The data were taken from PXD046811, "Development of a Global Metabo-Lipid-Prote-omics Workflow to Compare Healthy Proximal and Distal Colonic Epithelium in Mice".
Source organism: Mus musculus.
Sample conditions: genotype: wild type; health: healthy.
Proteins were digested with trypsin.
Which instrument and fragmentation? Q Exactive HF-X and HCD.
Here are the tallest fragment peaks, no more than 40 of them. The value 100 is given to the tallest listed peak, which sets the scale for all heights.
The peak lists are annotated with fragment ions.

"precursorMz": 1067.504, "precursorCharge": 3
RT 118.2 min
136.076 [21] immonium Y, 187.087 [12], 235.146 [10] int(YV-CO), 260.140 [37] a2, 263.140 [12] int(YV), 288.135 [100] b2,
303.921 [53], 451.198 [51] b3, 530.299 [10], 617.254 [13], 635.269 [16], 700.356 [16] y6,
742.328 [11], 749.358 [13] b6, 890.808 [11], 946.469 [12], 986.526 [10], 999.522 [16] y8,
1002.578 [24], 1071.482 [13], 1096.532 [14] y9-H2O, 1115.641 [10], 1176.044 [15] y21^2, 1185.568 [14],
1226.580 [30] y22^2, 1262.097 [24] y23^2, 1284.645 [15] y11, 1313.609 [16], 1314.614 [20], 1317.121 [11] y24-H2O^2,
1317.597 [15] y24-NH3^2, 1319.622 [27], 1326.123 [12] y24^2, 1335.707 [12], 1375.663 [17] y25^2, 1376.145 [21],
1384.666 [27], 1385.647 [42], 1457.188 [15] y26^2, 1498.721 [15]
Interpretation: TWYVQATC(cam)ATQGTGLYDGLDWLSHELSK
Match confidence: 90%
Other candidates: n/a
Elemental formula: C143H210N36O46S
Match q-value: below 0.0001
From protein: ADP-ribosylation factor 5 (Arf5, P84084)
Position in protein: 152-179
Protein's organism: Mus musculus
Precursor neutral mass: 3199.490 Da
Probably co-isolated: TAFDEAIAELDTLSEESYK, 2+, precursor 1066.50. Ions: 635.269 -> b6 | 742.328 -> y6 | 1071.482 -> y9 | 1313.609 -> y11